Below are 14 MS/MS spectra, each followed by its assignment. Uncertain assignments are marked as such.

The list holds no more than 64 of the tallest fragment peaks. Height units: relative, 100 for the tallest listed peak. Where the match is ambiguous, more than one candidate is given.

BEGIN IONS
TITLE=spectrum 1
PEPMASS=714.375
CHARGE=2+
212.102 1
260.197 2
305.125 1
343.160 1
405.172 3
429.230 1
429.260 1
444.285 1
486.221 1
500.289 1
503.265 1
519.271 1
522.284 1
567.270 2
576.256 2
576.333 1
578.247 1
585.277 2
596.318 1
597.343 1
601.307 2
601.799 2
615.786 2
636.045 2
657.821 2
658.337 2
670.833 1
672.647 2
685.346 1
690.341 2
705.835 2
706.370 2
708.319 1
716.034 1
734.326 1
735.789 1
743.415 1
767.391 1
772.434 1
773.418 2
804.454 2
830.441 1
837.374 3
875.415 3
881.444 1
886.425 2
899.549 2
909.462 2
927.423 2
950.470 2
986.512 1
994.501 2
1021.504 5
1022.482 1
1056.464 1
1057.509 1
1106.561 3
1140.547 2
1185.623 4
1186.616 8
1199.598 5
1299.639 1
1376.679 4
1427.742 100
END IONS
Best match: IESLNEEIAFLK with a sodium ion in place of a proton (+21.982 Da); the site is not settled
ID confidence: low
Competing matches: none in contention
Measured neutral mass: 1426.735 Da
Peak assignments: 1427.742 -> precursor, 1185.623 -> y10, 837.374 -> b7, 657.821 -> y11 2+, 260.197 -> y2, 708.319 -> b6

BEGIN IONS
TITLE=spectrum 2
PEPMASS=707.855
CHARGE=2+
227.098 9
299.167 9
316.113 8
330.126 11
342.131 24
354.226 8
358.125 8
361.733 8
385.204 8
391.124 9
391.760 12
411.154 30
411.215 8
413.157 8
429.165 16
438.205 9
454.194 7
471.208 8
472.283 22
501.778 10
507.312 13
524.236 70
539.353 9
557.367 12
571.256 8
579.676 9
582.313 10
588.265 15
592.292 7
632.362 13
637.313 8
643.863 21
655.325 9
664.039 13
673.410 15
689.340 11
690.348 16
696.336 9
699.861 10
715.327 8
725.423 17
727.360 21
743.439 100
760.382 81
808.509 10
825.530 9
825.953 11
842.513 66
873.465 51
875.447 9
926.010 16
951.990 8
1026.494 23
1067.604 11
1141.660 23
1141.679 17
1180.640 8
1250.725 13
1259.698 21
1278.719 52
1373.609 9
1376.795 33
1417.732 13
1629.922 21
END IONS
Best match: [+26.0157]-AEDSLLAAEEAAAK
ID confidence: very low
Competing matches: none in contention
Measured neutral mass: 1413.695 Da
Peak assignments: 760.382 -> y8, 524.236 -> b5-H2O, 873.465 -> y9, 411.154 -> b4-H2O, 342.131 -> b3, 429.165 -> b4, 330.126 -> int AEE, 689.340 -> y7, 655.325 -> b6, 227.098 -> b2, 637.313 -> b6-H2O

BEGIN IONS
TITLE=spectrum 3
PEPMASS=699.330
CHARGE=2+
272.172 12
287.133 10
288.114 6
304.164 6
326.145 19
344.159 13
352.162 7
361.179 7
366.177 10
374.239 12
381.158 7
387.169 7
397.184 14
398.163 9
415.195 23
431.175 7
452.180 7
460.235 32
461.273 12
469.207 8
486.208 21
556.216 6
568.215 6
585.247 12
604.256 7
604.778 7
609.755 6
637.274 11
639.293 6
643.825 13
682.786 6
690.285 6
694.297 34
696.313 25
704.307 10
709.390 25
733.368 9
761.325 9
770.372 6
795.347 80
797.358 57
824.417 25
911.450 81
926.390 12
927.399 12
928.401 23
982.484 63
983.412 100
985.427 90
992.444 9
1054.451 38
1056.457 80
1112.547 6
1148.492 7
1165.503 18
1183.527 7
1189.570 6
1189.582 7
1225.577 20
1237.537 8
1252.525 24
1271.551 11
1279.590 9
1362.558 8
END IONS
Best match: TANQASDTFSGIGK selected as M+1
ID confidence: low
Competing matches: TAN[+0.9840]QASDTFSGIGK, very low; TANQ[+0.9840]ASDTFSGIGK, very low
Protein match: Adipogenesis regulatory factor (ADIRF, Q15847)
Measured neutral mass: 1396.645 Da (M+1 peak)
Peak assignments for the first candidate: 911.450 -> y9, 982.484 -> y10, 824.417 -> y8, 709.390 -> y7, 415.195 -> b4, 397.184 -> b4-H2O, 374.239 -> y4, 461.273 -> y5, 287.133 -> b3, 469.207 -> b5-NH3

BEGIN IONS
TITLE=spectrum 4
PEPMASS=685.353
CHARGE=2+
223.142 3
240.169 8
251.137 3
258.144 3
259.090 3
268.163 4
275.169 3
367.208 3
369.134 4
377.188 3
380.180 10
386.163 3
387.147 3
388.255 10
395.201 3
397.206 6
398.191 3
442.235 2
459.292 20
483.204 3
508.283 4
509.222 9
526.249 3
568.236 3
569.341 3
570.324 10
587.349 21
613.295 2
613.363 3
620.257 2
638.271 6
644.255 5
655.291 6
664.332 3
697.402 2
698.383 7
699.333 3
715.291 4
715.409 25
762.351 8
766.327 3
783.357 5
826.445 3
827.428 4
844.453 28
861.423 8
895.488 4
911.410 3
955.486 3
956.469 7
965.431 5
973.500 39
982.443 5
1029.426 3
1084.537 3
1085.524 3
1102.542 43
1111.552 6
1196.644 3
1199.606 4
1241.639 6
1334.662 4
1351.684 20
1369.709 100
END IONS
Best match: [+26.0157]-QLEEEQQALQK
ID confidence: very low
Competing matches: none in contention
Measured neutral mass: 1368.691 Da
Peak assignments: 1102.542 -> y9, 973.500 -> y8, 844.453 -> y7, 715.409 -> y6, 587.349 -> y5, 459.292 -> y4, 380.180 -> b3-NH3, 570.324 -> y5-NH3, 388.255 -> y3, 509.222 -> b4-NH3, 240.169 -> a2, 956.469 -> y8-NH3, 698.383 -> y6-NH3, 655.291 -> b5, 397.206 -> b3, 638.271 -> b5-NH3, 965.431 -> b8-NH3, 783.357 -> b6, 982.443 -> b8, 827.428 -> y7-NH3, 268.163 -> b2, 1084.537 -> y9-H2O, 259.090 -> int EE, 826.445 -> y7-H2O, 766.327 -> b6-NH3, 911.410 -> b7, 251.137 -> b2-NH3, 1085.524 -> y9-NH3, 275.169 -> y2, 258.144 -> y2-NH3, 526.249 -> b4, 955.486 -> y8-H2O

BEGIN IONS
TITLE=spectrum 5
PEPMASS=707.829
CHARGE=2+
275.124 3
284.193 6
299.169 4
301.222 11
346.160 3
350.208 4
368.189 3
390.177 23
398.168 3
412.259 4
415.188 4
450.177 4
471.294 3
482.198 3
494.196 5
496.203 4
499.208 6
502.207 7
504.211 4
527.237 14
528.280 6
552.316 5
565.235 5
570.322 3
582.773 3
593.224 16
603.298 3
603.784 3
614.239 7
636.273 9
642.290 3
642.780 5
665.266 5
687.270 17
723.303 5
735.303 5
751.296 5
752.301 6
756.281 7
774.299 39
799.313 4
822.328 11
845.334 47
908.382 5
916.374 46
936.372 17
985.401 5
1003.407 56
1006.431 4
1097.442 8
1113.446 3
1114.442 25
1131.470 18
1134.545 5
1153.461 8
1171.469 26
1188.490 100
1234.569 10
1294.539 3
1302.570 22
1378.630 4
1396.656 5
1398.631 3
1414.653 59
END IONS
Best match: LLGQSAASC[+57.0215]HHAY
ID confidence: high
Competing matches: none in contention
Intensity explained: 68%
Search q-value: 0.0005
Protein match: Collagen alpha-1(XVIII) chain (COL18A1, P39060)
Measured neutral mass: 1413.643 Da
Peak assignments: 1188.490 -> y11, 1414.653 -> precursor, 1003.407 -> y9, 845.334 -> y7, 916.374 -> y8, 774.299 -> y6, 1171.469 -> y11-NH3, 1114.442 -> y10-NH3, 390.177 -> y3, 1131.470 -> y10, 687.270 -> y5, 527.237 -> y4, 756.281 -> y6-H2O, 502.207 -> y9 2+, 284.193 -> b3, 985.401 -> y9-H2O, 642.780 -> y12-NH3 2+, 552.316 -> b6-H2O, 412.259 -> b4, 570.322 -> b6, 346.160 -> int HHA, 1113.446 -> y10-H2O, 642.290 -> y12-H2O 2+, 275.124 -> int HH

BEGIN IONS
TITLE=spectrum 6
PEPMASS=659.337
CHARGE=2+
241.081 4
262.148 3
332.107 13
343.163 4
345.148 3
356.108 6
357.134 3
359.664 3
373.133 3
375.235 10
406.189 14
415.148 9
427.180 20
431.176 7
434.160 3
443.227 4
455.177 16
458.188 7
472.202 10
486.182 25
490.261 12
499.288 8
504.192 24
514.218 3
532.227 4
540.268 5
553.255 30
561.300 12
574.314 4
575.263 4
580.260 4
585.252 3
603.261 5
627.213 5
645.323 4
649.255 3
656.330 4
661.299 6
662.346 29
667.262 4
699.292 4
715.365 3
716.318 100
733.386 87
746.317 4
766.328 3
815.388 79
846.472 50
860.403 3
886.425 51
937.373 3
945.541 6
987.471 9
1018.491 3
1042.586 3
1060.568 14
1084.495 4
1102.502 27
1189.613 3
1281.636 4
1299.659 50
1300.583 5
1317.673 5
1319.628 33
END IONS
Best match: QEDVIATAN[+0.9840]LSR
ID confidence: high
Competing matches: none in contention
Intensity explained: 32%
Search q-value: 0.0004
Measured neutral mass: 1316.659 Da
Peak assignments: 733.386 -> y7, 846.472 -> y8, 662.346 -> y6, 455.177 -> b4-NH3, 1060.568 -> y10, 561.300 -> y5, 490.261 -> y4, 375.235 -> y3, 472.202 -> b4, 945.541 -> y9, 356.108 -> b3-NH3, 1317.673 -> precursor, 645.323 -> y6-NH3, 656.330 -> b6, 241.081 -> b2-NH3, 715.365 -> y7-H2O, 373.133 -> b3, 262.148 -> y2, 1189.613 -> y11

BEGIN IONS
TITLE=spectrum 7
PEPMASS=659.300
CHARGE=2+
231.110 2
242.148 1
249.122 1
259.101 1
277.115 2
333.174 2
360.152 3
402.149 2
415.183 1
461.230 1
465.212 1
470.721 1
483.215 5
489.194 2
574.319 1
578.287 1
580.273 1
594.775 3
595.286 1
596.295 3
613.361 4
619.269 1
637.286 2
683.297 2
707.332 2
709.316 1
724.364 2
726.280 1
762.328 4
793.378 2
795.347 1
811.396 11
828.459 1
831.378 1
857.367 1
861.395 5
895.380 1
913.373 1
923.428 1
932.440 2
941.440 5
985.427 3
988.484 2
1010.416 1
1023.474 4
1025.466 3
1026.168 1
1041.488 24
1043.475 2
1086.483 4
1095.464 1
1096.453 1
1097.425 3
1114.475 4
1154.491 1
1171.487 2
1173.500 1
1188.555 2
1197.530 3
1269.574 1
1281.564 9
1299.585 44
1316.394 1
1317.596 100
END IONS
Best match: unknown
Measured neutral mass: 1316.585 Da

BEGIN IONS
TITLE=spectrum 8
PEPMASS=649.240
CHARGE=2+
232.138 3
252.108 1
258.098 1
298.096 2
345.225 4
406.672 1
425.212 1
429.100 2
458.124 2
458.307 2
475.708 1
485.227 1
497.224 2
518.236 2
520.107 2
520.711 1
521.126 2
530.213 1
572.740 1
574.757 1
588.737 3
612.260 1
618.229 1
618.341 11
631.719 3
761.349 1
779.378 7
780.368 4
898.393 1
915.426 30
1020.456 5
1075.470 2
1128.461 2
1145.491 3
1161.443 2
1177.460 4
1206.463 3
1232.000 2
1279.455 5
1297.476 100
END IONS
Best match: C[+119.0041]C[+57.0215]HC[+57.0215]C[+57.0215]LLGR
ID confidence: fairly high
Competing matches: none in contention
Intensity explained: 71%
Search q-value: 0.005
Protein match: Fibulin-1 (FBLN1, P23142)
Measured neutral mass: 1296.465 Da
Peak assignments: 1297.476 -> precursor, 915.426 -> y7, 618.341 -> y5, 345.225 -> y3, 232.138 -> y2, 520.107 -> b3, 458.307 -> y4, 1075.470 -> y8, 458.124 -> int C[+57.0215]HC[+57.0215], 898.393 -> y7-NH3, 761.349 -> y6-NH3

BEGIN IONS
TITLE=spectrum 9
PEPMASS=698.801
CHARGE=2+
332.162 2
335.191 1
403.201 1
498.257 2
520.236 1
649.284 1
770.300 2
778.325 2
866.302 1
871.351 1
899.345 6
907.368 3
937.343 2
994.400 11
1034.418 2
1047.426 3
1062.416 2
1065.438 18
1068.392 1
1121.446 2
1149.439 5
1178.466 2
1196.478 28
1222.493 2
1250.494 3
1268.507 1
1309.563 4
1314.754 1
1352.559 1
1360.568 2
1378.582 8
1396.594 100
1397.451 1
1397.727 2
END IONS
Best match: SLMASEEEYSTK with a sodium ion in place of a proton (+21.982 Da); the site is not settled
ID confidence: fairly high
Competing matches: none in contention
Measured neutral mass: 1395.587 Da
Peak assignments: 1396.594 -> precursor, 1196.478 -> y10, 1065.438 -> y9, 994.400 -> y8, 899.345 -> b8, 1149.439 -> b10, 1309.563 -> y11, 907.368 -> y7, 1047.426 -> y9-H2O, 1250.494 -> b11, 1121.446 -> a10, 770.300 -> b7, 498.257 -> y4, 1062.416 -> b9, 1222.493 -> a11, 1034.418 -> a9, 1178.466 -> y10-H2O, 332.162 -> b3, 871.351 -> a8, 335.191 -> y3, 403.201 -> b4

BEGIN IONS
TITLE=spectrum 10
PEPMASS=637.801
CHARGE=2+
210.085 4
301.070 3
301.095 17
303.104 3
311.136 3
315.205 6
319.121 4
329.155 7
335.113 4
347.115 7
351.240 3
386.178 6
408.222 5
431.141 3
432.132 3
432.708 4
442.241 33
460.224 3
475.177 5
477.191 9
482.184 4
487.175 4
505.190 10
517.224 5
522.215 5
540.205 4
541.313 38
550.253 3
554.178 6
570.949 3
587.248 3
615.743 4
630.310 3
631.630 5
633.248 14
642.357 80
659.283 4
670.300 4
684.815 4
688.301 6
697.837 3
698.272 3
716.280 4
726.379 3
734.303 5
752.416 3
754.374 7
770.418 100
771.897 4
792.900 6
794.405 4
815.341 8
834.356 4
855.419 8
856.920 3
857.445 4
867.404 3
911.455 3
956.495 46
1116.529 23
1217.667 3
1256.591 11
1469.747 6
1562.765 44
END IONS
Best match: GTC[+57.0215]WQTVID[-18.0106]GR
ID confidence: fairly high
Competing matches: none in contention
Intensity explained: 63%
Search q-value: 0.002
Protein match: Fibrillin-1 (FBN1, P35555)
Measured neutral mass: 1273.587 Da
Peak assignments: 770.418 -> y7, 642.357 -> y6, 956.495 -> y8, 541.313 -> y5, 442.241 -> y4, 1116.529 -> y9, 301.095 -> b3-H2O, 633.248 -> b5, 505.190 -> b4, 477.191 -> a4, 815.341 -> b7-H2O, 329.155 -> y3, 475.177 -> int C[+57.0215]WQ, 734.303 -> b6, 716.280 -> b6-H2O, 487.175 -> b4-H2O, 550.253 -> y9-NH3 2+, 752.416 -> y7-H2O

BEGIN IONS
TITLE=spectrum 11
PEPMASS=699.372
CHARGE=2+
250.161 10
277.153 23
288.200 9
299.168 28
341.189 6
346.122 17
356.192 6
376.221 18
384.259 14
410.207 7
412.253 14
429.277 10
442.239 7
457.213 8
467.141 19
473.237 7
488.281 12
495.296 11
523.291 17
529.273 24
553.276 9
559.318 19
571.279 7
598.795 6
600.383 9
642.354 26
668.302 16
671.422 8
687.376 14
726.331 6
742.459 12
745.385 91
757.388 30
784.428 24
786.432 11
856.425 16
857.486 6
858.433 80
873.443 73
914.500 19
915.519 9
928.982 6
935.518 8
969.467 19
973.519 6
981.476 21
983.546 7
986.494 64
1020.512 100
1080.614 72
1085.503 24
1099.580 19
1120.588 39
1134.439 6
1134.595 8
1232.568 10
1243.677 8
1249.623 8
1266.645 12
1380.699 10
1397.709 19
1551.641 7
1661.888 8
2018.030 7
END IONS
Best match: IANLQTDLSD[-18.0106]GLR
ID confidence: medium
Competing matches: IANLQTDLS[-18.0106]DGLR, very low
The doubt is over which residue is modified.
Protein match: Filamin-A (FLNA, P21333)
Measured neutral mass: 1396.729 Da
Peak assignments for the first candidate: 858.433 -> y8, 986.494 -> y9, 757.388 -> y7, 299.168 -> b3, 642.354 -> y6, 529.273 -> y5, 969.467 -> y9-NH3, 1099.580 -> y10, 523.291 -> b5-NH3, 384.259 -> a4, 412.253 -> b4, 1266.645 -> y12-H2O, 288.200 -> y2, 442.239 -> y4, 598.795 -> y11-NH3 2+, 356.192 -> int NLQ

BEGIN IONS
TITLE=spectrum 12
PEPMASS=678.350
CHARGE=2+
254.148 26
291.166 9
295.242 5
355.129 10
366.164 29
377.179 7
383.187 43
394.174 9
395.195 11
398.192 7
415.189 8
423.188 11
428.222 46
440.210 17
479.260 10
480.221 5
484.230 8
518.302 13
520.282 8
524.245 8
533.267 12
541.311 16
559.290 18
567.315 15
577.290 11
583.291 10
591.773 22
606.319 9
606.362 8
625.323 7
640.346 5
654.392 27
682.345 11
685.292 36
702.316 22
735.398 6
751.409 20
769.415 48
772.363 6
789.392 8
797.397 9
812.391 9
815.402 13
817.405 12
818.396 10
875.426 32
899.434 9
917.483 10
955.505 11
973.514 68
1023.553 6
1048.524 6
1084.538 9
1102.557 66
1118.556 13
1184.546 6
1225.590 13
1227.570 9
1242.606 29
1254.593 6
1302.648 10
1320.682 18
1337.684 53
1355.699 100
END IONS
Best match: [+26.0157]-INEGFDLLHSGK
ID confidence: low
Competing matches: none in contention
Measured neutral mass: 1354.685 Da
Peak assignments: 1355.699 -> precursor, 973.514 -> y9, 1102.557 -> y10, 769.415 -> y7, 428.222 -> y4, 383.187 -> b3, 685.292 -> b6-NH3, 366.164 -> b3-NH3, 654.392 -> y6, 254.148 -> b2, 702.316 -> b6, 751.409 -> y7-H2O, 440.210 -> b4, 541.311 -> y5, 815.402 -> b7, 533.267 -> b9 2+, 423.188 -> b4-NH3, 955.505 -> y9-H2O, 479.260 -> int DLLH, 797.397 -> b7-H2O, 291.166 -> y3, 1084.538 -> y10-H2O, 1048.524 -> b9-NH3

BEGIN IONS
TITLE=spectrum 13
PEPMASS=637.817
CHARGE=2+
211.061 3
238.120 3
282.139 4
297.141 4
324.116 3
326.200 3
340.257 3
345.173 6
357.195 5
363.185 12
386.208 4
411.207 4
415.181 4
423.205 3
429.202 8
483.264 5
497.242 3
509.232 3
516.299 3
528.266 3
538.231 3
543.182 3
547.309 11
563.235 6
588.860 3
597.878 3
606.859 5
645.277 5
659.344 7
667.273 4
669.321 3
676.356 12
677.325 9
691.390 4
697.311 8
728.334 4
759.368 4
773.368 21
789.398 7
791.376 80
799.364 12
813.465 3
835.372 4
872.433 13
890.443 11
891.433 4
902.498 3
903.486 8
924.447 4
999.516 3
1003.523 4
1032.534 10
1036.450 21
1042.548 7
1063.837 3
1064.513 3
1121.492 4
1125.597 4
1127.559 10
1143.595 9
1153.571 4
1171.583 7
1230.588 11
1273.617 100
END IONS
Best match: unassigned
Measured neutral mass: 1273.619 Da

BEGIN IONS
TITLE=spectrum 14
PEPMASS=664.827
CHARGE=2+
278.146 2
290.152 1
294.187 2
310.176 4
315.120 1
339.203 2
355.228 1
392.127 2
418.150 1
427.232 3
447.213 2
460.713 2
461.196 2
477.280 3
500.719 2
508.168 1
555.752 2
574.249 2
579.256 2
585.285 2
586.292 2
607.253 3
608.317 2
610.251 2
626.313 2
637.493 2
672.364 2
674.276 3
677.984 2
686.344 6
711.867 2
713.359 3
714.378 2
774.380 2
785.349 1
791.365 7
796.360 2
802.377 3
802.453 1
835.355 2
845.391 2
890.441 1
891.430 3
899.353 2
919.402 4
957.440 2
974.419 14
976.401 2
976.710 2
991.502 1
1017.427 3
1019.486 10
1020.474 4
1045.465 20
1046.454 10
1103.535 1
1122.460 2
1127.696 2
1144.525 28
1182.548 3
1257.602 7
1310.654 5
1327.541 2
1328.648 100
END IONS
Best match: AIVAGDQNVEYK and a sodium ion in place of a proton (+21.982 Da), position not fixed by the fragments
ID confidence: fairly high
Competing matches: none in contention
Protein match: Four and a half LIM domains protein 1 (FHL1, Q13642)
Measured neutral mass: 1327.639 Da
Peak assignments: 1328.648 -> precursor, 1144.525 -> y10, 1045.465 -> y9, 974.419 -> y8, 1019.486 -> b10, 1257.602 -> y11, 310.176 -> y2, 802.377 -> y6, 1182.548 -> b11, 461.196 -> y3, 355.228 -> b4, 785.349 -> y6-NH3

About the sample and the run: Derived from Homo sapiens. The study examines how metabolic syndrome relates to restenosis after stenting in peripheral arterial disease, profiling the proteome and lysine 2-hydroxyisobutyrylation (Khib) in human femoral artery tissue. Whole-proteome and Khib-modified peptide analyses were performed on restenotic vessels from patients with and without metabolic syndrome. The peptides result from digestion with trypsin. Instrument for these spectra: timsTOF Pro. Fragments with a clear isotope pattern were recalculated as singly charged ions.